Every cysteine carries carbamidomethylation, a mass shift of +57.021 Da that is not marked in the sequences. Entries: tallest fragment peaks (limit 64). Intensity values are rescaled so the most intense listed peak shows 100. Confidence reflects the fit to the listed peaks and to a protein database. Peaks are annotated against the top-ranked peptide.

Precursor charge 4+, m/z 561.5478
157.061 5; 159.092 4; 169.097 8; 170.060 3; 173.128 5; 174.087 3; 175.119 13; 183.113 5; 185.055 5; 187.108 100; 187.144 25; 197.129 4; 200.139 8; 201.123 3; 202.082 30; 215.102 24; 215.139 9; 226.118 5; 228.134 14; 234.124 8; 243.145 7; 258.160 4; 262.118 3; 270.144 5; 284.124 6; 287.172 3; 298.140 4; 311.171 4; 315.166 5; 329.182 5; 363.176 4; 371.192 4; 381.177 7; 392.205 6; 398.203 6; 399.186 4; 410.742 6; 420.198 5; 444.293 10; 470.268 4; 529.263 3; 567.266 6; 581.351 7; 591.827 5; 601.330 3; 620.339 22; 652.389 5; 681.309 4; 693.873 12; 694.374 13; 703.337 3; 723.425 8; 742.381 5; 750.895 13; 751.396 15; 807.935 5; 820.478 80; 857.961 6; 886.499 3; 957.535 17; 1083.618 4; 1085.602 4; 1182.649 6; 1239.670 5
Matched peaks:
187.108: a2
820.478: y8
202.082: int(SN)
187.144: int(LT-28)
215.102: b2
620.339: y12^2+
957.535: y9
751.396: y14^2+ isotope
228.134: int(NL)
175.119: y1
750.895: y14^2+
694.374: y13^2+ isotope
693.873: y13^2+
444.293: y4
215.139: int(LT)
169.097: int(PA)
200.139: int(NL-28)
723.425: y7
234.124: int(NF-28)
581.351: y5
410.742: y8^2+
284.124: b3-18
1182.649: y11
857.961: y16^2+
329.182: int(NLT)
591.827: y11^2+
315.166: int(SNL)
1239.670: y12
652.389: y6
742.381: y14-17^2+
226.118: int(PQ)
420.198: int(GPQH)
311.171: int(NLT-18)
363.176: int(PQH)
1085.602: y10
197.129: int(LT-18)
262.118: int(NF)
174.087: int(SN-28)
529.263: b5
ID: DVSNLTINFGPQHPAAHGVLR (confidence 99%)
Modified residues: none; Formula: C99H155N31O29; Precursor mass error: +0.6 ppm; Matched intensity: 82%; Taxon: Dicentrarchus labrax

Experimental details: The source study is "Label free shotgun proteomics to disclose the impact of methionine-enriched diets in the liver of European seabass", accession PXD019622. Sample source (organism): Dicentrarchus labrax. Recorded for this sample: material: liver; time: 85 days of feeding. Proteolysis: trypsin. The peptides were measured on Q Exactive.